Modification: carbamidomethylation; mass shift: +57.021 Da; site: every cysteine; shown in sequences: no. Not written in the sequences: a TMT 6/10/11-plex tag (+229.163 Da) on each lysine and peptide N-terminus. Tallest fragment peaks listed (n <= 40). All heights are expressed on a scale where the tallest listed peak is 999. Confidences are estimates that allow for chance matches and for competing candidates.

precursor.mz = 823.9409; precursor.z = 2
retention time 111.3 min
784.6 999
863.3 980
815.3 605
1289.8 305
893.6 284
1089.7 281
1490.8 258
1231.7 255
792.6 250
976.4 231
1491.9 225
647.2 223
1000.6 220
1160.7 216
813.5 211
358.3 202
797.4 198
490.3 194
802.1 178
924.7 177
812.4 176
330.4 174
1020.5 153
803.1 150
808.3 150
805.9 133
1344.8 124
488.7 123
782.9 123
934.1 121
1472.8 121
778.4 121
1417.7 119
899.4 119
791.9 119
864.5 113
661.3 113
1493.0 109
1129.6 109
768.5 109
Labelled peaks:
mz,ion
784.6,y7
899.4,y8 +D
1000.6,y9 +T
1129.6,y10 +E
1289.8,y11 +C
358.3,b1 +Q
647.2,b3 +CE
863.3,b5 +TD
976.4,b6 +I
1089.7,b7 +L
1160.7,b8 +A
1231.7,b9 +A
1344.8,b10 +L
1472.8,b11 +Q
330.4,a1
490.3,a2
815.3,p-H2O²⁺
Interpretation: QCETDILAALQR (confident)
PTMs: only the fixed ones; Chemical formula: C66[13C]4H120N19[15N]O23S; Precursor error: +0.7 ppm; Explained intensity: 59%; Bond coverage: 11 of 11; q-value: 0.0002; Protein's organism: Paratrimastix pyriformis; Observed mass: 1645.867 Da

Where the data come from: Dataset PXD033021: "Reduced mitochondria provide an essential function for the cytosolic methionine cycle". Sample origin: Paratrimastix pyriformis. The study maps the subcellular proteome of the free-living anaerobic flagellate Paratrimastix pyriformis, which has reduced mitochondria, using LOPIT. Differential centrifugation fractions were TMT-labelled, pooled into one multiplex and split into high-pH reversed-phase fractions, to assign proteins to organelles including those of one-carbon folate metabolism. Sample conditions: material: cells; tmt channels: differential centrifugation subcellular fractions (LOPIT). The peptides result from digestion with trypsin. Instrument used: Orbitrap Fusion. Fragmentation used: CID. Expect fragment mass errors of up to 0.5 m/z.